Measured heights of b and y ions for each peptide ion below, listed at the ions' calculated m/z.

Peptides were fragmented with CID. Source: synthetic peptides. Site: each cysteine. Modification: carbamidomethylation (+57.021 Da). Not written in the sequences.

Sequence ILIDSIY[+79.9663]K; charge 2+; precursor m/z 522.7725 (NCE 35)
[227.175, 50] (b2);
[340.259, 9] (b3);
[390.142, 12] (y2);
[409.688, 26] (y6^2+);
[455.286, 8] (b4);
[466.230, 13] (y7^2+);
[503.227, 9] (y3);
[542.318, 3] (b5);
[590.259, 15] (y4);
[655.403, 3] (b6);
[705.286, 38] (y5);
[818.370, 100] (y6);
[898.432, 4] (b7);
[931.454, 7] (y7)

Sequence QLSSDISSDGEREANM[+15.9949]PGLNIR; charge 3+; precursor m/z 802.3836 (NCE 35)
[258.169, 2] (y4^2+);
[288.203, 2] (y2);
[329.182, 3] (b3);
[335.206, 5] (y6^2+);
[402.246, 5] (y3);
[408.723, 5] (y7^2+);
[416.214, 2] (b4);
[465.745, 2] (y8^2+);
[501.263, 7] (y9^2+);
[515.330, 8] (y4);
[531.241, 7] (b5);
[565.785, 3] (y10^2+);
[572.352, 12] (y5);
[638.294, 7] (b12^2+);
[643.835, 12] (y11^2+);
[644.325, 12] (b6);
[669.404, 42] (y6);
[702.815, 13] (b13^2+);
[708.357, 7] (y12^2+);
[731.357, 3] (b7);
[736.867, 55] (y13^2+);
[738.334, 35] (b14^2+);
[794.381, 25] (y14^2+);
[795.356, 2] (b15^2+);
[816.440, 17] (y7);
[818.389, 2] (b8);
[837.897, 38] (y15^2+);
[868.873, 8] (b16^2+);
[881.413, 100] (y16^2+);
[917.400, 8] (b17^2+);
[930.483, 10] (y8);
[933.416, 7] (b9);
[937.955, 48] (y17^2+);
[945.910, 7] (b18^2+);
[990.437, 5] (b10);
[995.468, 22] (y18^2+);
[1001.520, 7] (y9);
[1002.452, 8] (b19^2+);
[1038.984, 17] (y19^2+);
[1059.474, 3] (b20^2+);
[1082.500, 95] (y20^2+);
[1116.016, 8] (b21^2+);
[1119.480, 3] (b11);
[1130.562, 5] (y10);
[1139.042, 10] (y21^2+);
[1275.581, 3] (b12)

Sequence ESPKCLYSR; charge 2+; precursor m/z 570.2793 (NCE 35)
[262.151, 4] (y2);
[413.716, 6] (y6^2+);
[425.214, 12] (y3);
[462.242, 100] (y7^2+);
[505.758, 27] (y8^2+);
[538.298, 24] (y4);
[698.329, 39] (y5);
[826.424, 4] (y6);
[923.477, 8] (y7)